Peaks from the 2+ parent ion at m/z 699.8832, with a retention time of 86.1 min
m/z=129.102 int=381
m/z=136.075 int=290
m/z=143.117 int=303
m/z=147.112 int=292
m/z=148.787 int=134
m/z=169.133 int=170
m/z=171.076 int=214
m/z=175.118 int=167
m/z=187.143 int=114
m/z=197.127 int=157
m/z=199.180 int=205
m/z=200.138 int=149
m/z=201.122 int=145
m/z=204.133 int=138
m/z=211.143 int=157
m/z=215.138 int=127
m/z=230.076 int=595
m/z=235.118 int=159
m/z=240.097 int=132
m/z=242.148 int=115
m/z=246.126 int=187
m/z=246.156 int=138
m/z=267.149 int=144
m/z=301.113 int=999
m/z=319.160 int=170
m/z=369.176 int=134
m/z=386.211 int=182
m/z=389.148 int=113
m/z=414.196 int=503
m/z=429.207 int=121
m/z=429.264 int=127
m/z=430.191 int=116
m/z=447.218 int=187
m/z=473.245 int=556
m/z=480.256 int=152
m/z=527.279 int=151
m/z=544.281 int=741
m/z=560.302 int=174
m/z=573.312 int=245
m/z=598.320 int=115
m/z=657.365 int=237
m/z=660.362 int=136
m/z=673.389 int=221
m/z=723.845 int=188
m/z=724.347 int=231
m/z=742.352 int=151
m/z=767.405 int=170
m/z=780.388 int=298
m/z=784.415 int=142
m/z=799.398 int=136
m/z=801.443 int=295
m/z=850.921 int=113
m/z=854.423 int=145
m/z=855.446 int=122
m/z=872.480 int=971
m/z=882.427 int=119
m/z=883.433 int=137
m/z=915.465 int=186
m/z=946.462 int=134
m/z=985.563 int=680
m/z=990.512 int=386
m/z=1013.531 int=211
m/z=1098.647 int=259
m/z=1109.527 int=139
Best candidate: DNALLAQLIQD[Carbamidomethyl]K
ID confidence: 0.75
Runners-up: another sequence or form (0.25)
Peaks accounted for: 147.112: y1; 319.160: y2; 447.218: y3; 560.302: y4; 673.389: y5; 801.443: y6; 872.480: y7; 985.563: y8; 1098.647: y9; 230.076: b2; 301.113: b3; 414.196: b4; 527.279: b5; 598.320: b6; 129.102: y1-H2O; 429.207: y3-H2O; 430.191: y3-NH3; 784.415: y6-NH3; 855.446: y7-NH3; 242.148: int QL

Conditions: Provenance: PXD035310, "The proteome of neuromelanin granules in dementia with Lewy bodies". Species of origin: Homo sapiens. For digestion, trypsin was used. Tandem mass spectra were obtained on Orbitrap Fusion Lumos by means of HCD fragmentation.